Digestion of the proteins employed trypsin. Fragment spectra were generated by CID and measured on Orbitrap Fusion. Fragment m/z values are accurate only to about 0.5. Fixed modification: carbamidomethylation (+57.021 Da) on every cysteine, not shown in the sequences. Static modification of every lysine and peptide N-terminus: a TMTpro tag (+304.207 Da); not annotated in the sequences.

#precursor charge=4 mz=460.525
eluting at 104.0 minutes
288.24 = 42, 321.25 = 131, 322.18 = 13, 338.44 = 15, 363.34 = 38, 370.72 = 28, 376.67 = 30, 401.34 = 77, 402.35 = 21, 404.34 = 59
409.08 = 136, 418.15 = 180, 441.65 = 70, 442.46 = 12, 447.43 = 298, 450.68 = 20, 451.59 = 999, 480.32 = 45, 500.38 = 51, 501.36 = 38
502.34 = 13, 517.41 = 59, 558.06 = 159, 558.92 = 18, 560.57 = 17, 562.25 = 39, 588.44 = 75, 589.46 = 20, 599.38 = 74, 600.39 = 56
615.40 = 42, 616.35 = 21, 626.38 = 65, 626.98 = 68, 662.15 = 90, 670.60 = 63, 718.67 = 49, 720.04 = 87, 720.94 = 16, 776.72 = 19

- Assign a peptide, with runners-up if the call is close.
  VLAHIRDDDVIIR
Estimated probability: 99%

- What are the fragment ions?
  288.24 y2 | 363.34 b4^2 | 401.34 y3 | 402.35 y3 M+1 | 404.34 b1 | 409.08 b8^3 | 418.15 y10^3 | 447.43 b9^3 | 500.38 y4 | 517.41 b2 | 558.06 y9^2 | 588.44 b3 | 589.46 b3 M+1 | 615.40 y5 | 616.35 y5 M+1 | 626.38 y10^2 | 662.15 y11^2 | 718.67 y12^2 | 720.04 b10^2

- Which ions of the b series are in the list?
  b1, b2, b3, b4, b8, b9 and b10.

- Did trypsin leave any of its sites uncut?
  Missed sites: 1, after R6.

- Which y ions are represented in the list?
  y2, y3, y4, y5, y9, y10, y11 and y12.

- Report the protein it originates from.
  Disintegrin and metalloproteinase domain-containing protein 17 (ADAM17, P78536), residues 127 to 139.